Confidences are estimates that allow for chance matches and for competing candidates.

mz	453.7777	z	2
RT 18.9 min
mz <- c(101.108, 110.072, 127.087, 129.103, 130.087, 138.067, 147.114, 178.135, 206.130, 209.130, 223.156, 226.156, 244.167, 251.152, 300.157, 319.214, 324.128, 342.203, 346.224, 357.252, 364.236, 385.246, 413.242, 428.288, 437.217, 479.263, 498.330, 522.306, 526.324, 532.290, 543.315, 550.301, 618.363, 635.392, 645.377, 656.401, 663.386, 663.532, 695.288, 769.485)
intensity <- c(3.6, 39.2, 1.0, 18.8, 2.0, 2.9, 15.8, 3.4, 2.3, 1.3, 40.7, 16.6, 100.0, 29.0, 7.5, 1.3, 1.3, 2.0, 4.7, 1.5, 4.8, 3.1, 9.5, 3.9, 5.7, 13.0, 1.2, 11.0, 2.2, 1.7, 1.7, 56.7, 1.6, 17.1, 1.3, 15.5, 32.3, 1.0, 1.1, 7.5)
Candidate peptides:
- HILDAIPK (0.99)
Calculated mass: 905.5335 Da; Precursor mass error: +8.1 ppm; Bonds covered: 7 of 7; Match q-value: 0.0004; Source protein: Uncharacterized 2Fe-2 and 4Fe-4S clusters-containing protein, contains DUF4445 domain (SAMN02745219_02136, A0A1M6HWW1); Residues: 641-648; Stretches of unproven order: none
Identified fragments: imm K = 101.108, imm H = 110.072, y1-H2O+ = 129.103, y1-NH3+ = 130.087, y1+ = 147.114, a2+ = 223.156, y2-H2O+ = 226.156, y2+ = 244.167, b2+ = 251.152, internal-LDA = 300.157, internal-ILD = 342.203, b3-H2O+ = 346.224, y3+ = 357.252, b3+ = 364.236, y7++ = 385.246, internal-ILDA = 413.242, y4+ = 428.288, b4+ = 479.263, a5+ = 522.306, b5-H2O+ = 532.290, y5+ = 543.315, b5+ = 550.301, a6+ = 635.392, b6-H2O+ = 645.377, y6+ = 656.401, b6+ = 663.386, y7+ = 769.485

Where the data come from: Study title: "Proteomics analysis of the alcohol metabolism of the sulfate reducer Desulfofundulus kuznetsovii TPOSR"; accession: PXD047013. Origin (species): Desulfofundulus sp. TPOSR. Recorded for this sample: strain: TPOSR (DSM 110707); genome: GCF_011393055.1; material: cells; treatment: methanol (20 mM) as electron donor; time: mid-exponential phase. The sample was digested using trypsin. The measurements used Orbitrap Exploris 480 as the mass spectrometer and HCD for fragmentation.